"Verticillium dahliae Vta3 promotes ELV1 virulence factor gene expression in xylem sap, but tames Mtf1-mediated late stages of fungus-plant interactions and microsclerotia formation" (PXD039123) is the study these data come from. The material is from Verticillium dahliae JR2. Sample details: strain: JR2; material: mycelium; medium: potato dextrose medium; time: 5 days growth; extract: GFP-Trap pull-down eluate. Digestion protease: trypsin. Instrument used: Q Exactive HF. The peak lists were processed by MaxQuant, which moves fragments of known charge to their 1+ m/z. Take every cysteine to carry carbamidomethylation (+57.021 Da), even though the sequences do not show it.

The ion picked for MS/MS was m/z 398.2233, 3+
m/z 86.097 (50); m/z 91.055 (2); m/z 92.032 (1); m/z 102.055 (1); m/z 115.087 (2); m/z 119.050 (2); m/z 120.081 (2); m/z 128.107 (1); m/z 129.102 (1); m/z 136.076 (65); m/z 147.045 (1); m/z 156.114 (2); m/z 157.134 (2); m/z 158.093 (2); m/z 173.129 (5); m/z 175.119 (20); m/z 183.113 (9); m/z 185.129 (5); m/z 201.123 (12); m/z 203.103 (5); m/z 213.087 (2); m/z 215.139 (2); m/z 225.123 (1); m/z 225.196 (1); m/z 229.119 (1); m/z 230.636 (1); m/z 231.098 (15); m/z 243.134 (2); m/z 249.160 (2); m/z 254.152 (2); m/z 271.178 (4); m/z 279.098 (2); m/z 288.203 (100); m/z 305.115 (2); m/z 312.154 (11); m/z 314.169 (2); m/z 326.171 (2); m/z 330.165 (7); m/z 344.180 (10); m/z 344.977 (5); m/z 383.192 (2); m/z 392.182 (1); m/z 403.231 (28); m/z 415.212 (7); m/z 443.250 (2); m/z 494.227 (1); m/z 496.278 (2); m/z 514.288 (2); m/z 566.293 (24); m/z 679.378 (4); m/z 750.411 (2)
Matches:
- VTELALYDIR (confidence 99%)
Formula: C54H89N13O17; Mass error: -1.6 ppm; Share of listed intensity explained: 91%; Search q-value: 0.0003; Source protein: Malate dehydrogenase (BJF96_g5591, A0A2J8CJ05); Species: Verticillium dahliae; Order taken from the database: V1-T2
Interpreted peaks:
86.097,immonium L/I
102.055,immonium E
136.076,immonium Y
157.134,internal LA-28
158.093,y1-17
173.129,a2
175.119,y1
183.113,b2-18
185.129,internal LA
201.123,b2
203.103,internal TE-28
213.087,internal TE-18
215.139,internal EL-28
225.123,internal EL-18
229.119,internal DI
231.098,internal TE
243.134,internal EL
271.178,y2-17
279.098,internal YD
288.203,y2
312.154,b3-18
314.169,internal ELA
326.171,internal TEL-18
330.165,b3
344.180,internal TEL
392.182,internal LYD
403.231,y3
443.250,b4
496.278,b5-18
514.288,b5
566.293,y4
679.378,y5
750.411,y6